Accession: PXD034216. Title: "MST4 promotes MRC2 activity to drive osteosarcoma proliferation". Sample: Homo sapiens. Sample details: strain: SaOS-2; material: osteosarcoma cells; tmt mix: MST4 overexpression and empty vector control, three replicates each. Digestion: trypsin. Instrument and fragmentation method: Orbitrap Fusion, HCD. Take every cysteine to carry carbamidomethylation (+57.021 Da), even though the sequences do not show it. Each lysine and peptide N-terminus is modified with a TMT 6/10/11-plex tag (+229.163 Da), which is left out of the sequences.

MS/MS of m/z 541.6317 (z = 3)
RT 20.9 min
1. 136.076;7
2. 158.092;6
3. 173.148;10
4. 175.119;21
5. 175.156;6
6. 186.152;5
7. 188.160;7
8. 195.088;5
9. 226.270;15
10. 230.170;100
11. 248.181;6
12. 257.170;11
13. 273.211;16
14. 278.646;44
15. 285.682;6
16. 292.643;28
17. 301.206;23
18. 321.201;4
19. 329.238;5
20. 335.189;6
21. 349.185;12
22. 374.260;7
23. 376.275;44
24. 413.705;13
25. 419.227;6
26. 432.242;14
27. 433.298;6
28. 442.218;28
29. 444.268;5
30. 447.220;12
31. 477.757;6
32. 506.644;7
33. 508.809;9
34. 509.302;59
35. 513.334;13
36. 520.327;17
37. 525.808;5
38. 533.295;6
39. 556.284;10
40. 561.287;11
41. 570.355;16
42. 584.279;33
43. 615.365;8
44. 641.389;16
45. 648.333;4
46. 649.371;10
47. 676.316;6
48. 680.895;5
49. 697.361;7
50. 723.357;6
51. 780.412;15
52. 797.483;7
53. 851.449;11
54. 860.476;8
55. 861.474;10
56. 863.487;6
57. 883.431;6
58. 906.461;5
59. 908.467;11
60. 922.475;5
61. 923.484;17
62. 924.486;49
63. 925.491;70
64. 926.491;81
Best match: GCHLEGVAGHK (0.99)
Mods: only the fixed ones | Chemical formula: C64[13C]8H117N19[15N]2O19S | Share of listed intensity explained: 36% | Bond coverage: 9 of 10 | Neutral mass: 1621.873 Da
Ion assignments: intact tag = 230.170, y2++ = 257.170, y3++ = 285.682, b3++ = 292.643, y4++ = 321.201, b4++ = 349.185, y1 = 376.275, b5++ = 413.705, a2 = 419.227, b6++ = 442.218, b2 = 447.220, y2 = 513.334, a3 = 556.284, y3 = 570.355, b3 = 584.279, y4 = 641.389, b4 = 697.361, y6 = 797.483, b6 = 883.431